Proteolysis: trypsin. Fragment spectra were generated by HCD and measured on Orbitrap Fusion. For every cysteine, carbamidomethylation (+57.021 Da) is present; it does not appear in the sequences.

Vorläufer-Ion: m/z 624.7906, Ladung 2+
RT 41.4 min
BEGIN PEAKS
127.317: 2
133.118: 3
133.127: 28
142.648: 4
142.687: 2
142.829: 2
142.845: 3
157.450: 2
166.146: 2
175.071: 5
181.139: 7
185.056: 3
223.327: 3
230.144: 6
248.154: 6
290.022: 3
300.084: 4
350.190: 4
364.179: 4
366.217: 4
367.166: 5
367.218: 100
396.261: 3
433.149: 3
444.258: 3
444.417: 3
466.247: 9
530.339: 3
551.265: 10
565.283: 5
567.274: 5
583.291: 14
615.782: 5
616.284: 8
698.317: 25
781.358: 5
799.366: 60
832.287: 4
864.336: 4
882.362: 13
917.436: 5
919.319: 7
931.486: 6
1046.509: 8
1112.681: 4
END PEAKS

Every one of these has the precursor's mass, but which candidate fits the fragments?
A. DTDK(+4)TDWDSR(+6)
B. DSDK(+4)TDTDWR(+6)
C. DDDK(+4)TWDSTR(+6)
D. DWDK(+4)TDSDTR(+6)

B fits best. Per candidate, the matched b and y ions number 3 for A, 11 for B, 2 for C and 2 for D.

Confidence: confident
Explained peaks:
367.218  y2
799.366  y6
698.317  y5
583.291  y4
882.362  b8
551.265  b5
466.247  y7(2+)
1046.509  y8
616.284  parent-NH3(2+)
181.139  y1
931.486  y7
248.154  int. DK(+4)
615.782  parent-H2O(2+)
567.274  y9(2+)
565.283  y4-H2O
781.358  y6-H2O
175.071  a2
350.190  y2-NH3
300.084  b3-H2O
185.056  b2-H2O